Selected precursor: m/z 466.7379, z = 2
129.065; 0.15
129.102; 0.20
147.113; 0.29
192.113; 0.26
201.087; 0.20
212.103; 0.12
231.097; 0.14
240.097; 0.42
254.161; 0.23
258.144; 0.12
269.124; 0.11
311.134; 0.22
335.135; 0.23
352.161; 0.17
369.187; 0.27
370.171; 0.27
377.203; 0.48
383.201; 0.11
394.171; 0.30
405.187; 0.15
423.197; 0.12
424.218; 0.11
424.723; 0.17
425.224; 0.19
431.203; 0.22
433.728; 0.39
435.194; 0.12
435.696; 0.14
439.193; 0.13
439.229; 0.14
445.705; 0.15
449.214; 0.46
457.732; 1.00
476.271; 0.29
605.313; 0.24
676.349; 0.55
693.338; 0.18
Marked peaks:
457.732: precursor-H2O^2+
676.349: y6
377.203: y3
240.097: b2-NH3
147.113: y1
476.271: y4
605.313: y5
311.134: b3-NH3
201.087: AE internal
129.102: y1-H2O
231.097: TE internal
439.193: b4-H2O
258.144: y2-H2O
ID: QQAEVTEK
Confidence in the match: secure
Mods: none | Molecular formula: C38H65N11O16 | Mass error: +0.2 ppm | Backbone bonds with an ion: 5 of 7 | Protein match: Ribonuclease E (rne, P21513) | Residues: 658-665 | Species: Escherichia coli

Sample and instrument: Biological source: Escherichia coli. Protease: trypsin. Data were collected on Orbitrap Astral.